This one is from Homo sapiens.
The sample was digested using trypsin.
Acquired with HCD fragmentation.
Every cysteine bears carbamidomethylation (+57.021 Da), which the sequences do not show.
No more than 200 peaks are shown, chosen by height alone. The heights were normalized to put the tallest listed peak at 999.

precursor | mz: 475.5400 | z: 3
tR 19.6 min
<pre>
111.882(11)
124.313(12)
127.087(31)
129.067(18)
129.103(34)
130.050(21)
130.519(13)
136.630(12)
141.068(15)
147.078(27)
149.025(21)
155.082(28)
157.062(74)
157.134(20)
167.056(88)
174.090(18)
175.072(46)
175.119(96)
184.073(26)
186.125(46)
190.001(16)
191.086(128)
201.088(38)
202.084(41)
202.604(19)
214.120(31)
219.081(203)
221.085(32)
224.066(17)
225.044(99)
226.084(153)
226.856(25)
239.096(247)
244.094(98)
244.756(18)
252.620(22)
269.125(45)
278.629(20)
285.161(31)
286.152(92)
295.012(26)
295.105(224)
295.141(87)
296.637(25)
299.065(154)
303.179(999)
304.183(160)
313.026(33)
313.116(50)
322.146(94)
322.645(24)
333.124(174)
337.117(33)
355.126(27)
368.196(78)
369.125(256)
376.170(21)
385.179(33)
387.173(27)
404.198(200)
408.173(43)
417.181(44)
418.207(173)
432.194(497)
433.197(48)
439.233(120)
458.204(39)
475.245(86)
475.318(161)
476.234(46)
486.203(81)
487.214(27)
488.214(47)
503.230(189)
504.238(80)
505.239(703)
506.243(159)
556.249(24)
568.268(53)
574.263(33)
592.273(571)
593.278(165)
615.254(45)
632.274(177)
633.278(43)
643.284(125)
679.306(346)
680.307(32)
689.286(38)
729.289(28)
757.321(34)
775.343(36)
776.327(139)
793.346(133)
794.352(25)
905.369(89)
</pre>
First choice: M(+15.99)ANVAENSSSDQR (prob. 90%)
Molecular formula: C53H89N19O25S; Monoisotopic mass: 1423.5998 Da; Mass error: -1.1 ppm; Intensity explained: 71%; Backbone bonds with an ion: 11 of 12; Protein: Bone morphogenetic protein 7 (BMP7, P18075); Protein positions: 315-327; Protein's organism: Homo sapiens
Marked peaks:
147.078,int. SS-CO
155.082,b2-CH4SO
157.062,int. SS-H2O
174.090,int. NS-CO
175.072,int. SS
175.119,y1
184.073,int. NS-H2O
186.125,int. NV-CO
191.086,a2
201.088,int. AE
202.084,int. NS
214.120,int. NV
219.081,b2
226.084,int. EN-H2O
244.094,int. EN
269.125,b3-CH4SO
286.152,y2-NH3
296.637,y5^2
303.179,y2
304.183,y2 13C
333.124,b3
368.196,b4-CH4SO
404.198,a4
418.207,y3
432.194,b4
433.197,b4 13C
439.233,b5-CH4SO
486.203,b5-NH3
488.214,y4-NH3
503.230,b5
504.238,b5 13C
505.239,y4
506.243,y4 13C
574.263,y5-H2O
592.273,y5
593.278,y5 13C
632.274,b6
633.278,b6 13C
679.306,y6
680.307,y6 13C
729.289,b7-NH3
775.343,y7-H2O
776.327,y7-NH3
793.346,y7
794.352,y7 13C
905.369,y8-NH3